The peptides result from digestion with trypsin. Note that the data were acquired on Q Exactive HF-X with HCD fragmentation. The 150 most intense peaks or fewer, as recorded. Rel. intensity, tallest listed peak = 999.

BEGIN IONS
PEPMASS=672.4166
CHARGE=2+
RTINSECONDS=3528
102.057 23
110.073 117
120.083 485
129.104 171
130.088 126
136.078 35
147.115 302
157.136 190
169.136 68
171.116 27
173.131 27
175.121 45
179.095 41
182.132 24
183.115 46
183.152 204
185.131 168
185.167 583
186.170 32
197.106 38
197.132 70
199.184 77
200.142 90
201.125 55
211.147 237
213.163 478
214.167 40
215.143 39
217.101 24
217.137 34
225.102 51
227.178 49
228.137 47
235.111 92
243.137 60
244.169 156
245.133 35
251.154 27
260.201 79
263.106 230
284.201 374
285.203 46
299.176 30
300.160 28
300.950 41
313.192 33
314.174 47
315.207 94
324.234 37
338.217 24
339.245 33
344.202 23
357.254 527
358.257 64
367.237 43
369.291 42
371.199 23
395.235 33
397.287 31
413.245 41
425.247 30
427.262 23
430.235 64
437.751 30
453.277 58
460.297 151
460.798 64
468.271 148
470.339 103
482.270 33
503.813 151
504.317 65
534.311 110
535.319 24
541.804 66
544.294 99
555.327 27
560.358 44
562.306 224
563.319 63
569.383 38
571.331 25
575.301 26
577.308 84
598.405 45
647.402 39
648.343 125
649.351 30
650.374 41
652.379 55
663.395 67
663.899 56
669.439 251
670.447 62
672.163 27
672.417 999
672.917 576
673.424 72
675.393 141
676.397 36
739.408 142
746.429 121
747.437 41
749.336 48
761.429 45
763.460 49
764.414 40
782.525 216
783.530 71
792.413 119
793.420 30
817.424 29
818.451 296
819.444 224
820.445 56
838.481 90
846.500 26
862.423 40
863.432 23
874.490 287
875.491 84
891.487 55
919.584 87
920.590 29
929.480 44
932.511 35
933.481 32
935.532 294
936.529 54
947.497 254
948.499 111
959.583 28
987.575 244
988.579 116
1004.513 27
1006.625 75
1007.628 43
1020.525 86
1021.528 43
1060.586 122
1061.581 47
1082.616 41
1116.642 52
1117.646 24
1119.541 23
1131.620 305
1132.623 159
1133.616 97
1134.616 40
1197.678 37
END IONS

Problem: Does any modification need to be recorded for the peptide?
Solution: Yes, list cyclisation to pyroglutamate on the N-terminus.

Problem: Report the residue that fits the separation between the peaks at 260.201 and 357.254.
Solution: Measured gap 97.053 versus residue mass 97.053: a match to proline (P).

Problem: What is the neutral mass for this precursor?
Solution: 1342.819 Da, calculated as (m/z − 1.00728) × 2.

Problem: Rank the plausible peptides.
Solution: [Gln->pyro-Glu]-QLISHLAQLPLK
Certainty: 99%
Lower-ranked matches: none close

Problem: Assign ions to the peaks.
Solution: 147.115 = y1, 260.201 = y2, 357.254 = y3, 470.339 = y4, 598.405 = y5, 669.439 = y6, 782.525 = y7, 919.584 = y8, 460.297 = y8^2+, 1006.625 = y9, 503.813 = y9^2+, 560.358 = y10^2+, 338.217 = b3, 425.247 = b4, 562.306 = b5, 675.393 = b6, 746.429 = b7, 874.490 = b8, 437.751 = b8^2+, 987.575 = b9, 129.104 = y1-H2O, 130.088 = y1-NH3, 339.245 = y3-H2O, 544.294 = b5-H2O, 534.311 = b10-NH3^2+, 197.132 = a2, 846.500 = a8, 959.583 = a9, 672.417 = precursor^2+, 313.192 = LAQ internal, 324.234 = LPL internal, 110.073 = imm(H), 358.257 = y3 13C, 460.798 = y8^2+ 13C, 504.317 = y9^2+ 13C, 670.447 = y6 13C, 672.917 = precursor^2+ 13C, 673.424 = precursor^2+ 13C2, 676.397 = b6 13C, 747.437 = b7 13C, 783.530 = y7 13C, 875.491 = b8 13C, 920.590 = y8 13C, 988.579 = b9 13C, 1007.628 = y9 13C
Probable second peptide in the scan: LVALEGLAFDAPK/2 at m/z 672.39, with 213.163 = b2, 244.169 = y2, 284.201 = b3, 315.207 = y3, 397.287 = b4, 430.235 = y4, 577.308 = y5, 648.343 = y6, 761.429 = y7, 818.451 = y8, 947.497 = y9, 1060.586 = y10, 1131.620 = y11